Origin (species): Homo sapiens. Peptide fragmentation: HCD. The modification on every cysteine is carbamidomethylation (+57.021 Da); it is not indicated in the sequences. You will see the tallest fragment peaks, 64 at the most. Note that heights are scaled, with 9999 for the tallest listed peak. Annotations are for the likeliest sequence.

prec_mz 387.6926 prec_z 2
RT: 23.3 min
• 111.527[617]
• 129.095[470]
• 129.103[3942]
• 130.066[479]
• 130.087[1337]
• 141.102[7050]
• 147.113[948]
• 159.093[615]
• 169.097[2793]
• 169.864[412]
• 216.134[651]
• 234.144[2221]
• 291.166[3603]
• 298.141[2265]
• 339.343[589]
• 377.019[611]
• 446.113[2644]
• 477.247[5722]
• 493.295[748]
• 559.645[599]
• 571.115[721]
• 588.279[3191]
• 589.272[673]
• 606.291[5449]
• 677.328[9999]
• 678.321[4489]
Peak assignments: 147.11 [y(1) +K], 234.14 [y(2) +S], 291.17 [y(3) +G], 477.25 [y(4) +W], 606.29 [y(5) +E], 677.33 [y(6) +A], 169.10 [b(2) +PA], 298.14 [b(3) +E], 129.10 [y(1)-H2O], 130.09 [y(1)-NH3], 216.13 [y(2)-H2O], 588.28 [y(5)-H2O], 589.27 [y(5)-NH3], 141.10 [a(2)], 159.09 [W immonium]
First choice: PAEWGSK, probability 99%
Mods: none
Calculated monoisotopic mass: 773.3708 Da
Mass error: -0.2 ppm
Intensity explained: 80%
Cleavages seen: 6 of 6
Order not fixed by the main ion series: none